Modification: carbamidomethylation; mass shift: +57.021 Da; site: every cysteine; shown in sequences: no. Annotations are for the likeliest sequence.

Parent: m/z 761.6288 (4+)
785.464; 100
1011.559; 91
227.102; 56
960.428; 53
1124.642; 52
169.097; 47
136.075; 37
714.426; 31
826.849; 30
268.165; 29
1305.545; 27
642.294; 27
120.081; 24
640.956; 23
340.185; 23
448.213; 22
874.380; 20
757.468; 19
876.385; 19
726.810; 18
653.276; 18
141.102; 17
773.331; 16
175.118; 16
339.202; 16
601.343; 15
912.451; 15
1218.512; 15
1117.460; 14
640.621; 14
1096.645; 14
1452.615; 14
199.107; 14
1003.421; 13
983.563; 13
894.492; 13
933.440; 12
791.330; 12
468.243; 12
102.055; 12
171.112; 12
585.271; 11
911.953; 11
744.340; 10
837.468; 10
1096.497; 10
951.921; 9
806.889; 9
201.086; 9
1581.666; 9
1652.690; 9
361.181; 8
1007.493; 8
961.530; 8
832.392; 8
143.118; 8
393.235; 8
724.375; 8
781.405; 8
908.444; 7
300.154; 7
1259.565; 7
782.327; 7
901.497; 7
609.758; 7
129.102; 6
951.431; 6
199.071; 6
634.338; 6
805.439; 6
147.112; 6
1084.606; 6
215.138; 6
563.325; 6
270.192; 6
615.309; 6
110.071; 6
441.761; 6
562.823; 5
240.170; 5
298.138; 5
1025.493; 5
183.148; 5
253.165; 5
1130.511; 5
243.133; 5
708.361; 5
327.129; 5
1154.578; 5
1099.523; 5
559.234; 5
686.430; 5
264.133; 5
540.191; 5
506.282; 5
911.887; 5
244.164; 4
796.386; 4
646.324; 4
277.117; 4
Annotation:
785.464,b7
1011.559,b9
227.102,int. PE
960.428,y18 2+
1124.642,b10
169.097,int. AP
714.426,b6
826.849,y15 2+
268.165,int. PAV
1305.545,y12
642.294,y6
120.081,imm F
640.956,y18 3+ isotope
340.185,int. PEL
448.213,y4
874.380,y8
757.468,a7
876.385,y16 2+
726.810,y13 2+
653.276,y12 2+
141.102,int. AP-CO
773.331,y7
175.118,y1
339.202,int. PAVA
601.343,b5
1218.512,y11
1117.460,y10
640.621,y18 3+
1096.645,a10
1452.615,y13
199.107,int. PE-CO
1003.421,y9
983.563,a9
791.330,y14 2+
468.243,int. PAVAE
102.055,imm E
171.112,int. AV
585.271,y5
951.921,y18-NH3 2+
201.086,int. AE
1581.666,y14
1652.690,y15
361.181,y3
143.118,int. AV-CO
393.235,b7 2+
300.154,int. VAE
782.327,y14-H2O 2+
609.758,y11 2+
951.431,y18-H2O 2+
215.138,int. EL-CO
563.325,b10 2+ isotope
270.192,b2
615.309,int. PAVAEF
110.071,imm H
441.761,b8 2+
562.823,b10 2+
298.138,int. APE
253.165,b2-NH3
243.133,int. EL
559.234,y10 2+
686.430,a6
506.282,b9 2+
277.117,int. EF
What it could be:
  IRPSFLAPELPAVAEFSTNETMGHSADR (99%)
Molecular formula: C133H207N37O43S; Share of listed intensity explained: 79%; Bond coverage: 22 of 27; Source protein: Trifunctional enzyme subunit beta, mitochondrial (LOC116287320, A0A6P8HB05); Residues whose order the peaks leave open: I1-R2, P3-F5, P11-A12, A26-D27

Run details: In terms of species, the sample is from Actinia fragacea. Experimental condition: material: nematocysts; extract: SDT buffer protein extract, trypsin digest. The digest was prepared with trypsin. Run on Q Exactive HF.